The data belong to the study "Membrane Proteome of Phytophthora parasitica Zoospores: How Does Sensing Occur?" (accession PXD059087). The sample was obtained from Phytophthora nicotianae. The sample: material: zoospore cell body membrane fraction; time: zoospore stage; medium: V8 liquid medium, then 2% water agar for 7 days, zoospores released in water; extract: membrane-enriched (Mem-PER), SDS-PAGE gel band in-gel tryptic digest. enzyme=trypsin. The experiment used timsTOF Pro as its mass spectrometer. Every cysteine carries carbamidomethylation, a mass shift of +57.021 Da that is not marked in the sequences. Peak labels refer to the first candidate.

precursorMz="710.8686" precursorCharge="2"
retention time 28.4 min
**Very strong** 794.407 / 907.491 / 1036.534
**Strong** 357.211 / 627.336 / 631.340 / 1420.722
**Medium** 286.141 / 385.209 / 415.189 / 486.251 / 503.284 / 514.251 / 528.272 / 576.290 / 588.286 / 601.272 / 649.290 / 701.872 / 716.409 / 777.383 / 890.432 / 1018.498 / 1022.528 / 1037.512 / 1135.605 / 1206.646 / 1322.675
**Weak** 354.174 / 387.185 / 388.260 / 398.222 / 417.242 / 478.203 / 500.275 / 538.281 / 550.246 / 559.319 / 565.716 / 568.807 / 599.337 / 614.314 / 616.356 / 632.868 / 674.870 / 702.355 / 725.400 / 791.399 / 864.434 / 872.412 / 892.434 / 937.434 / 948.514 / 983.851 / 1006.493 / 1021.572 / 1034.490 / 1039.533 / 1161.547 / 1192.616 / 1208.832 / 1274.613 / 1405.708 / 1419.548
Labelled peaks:
388.26 → y3 +QLK
503.28 → y4 +D
631.34 → y5 +Q
794.41 → y6 +Y
907.49 → y7 +L
1036.53 → y8 +E
1135.61 → y9 +V
1206.65 → y10 +A
286.14 → b3 +VDA
385.21 → b4 +V
514.25 → b5 +E
627.34 → b6 +L
1161.55 → b10
614.31 → y5-NH3
777.38 → y6-NH3
701.87 → p-H2O++
702.36 → p-NH3++
Leading candidate: VDAVELYQDQLK
Certainty: 99%
Competing matches: -
Chemical formula: C63H101N15O22; Mass error: -1.3 ppm; Share of listed intensity explained: 64%; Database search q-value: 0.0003; Neutral mass: 1419.723 Da; Order not fixed by the main ion series: V1-D2, L11-K12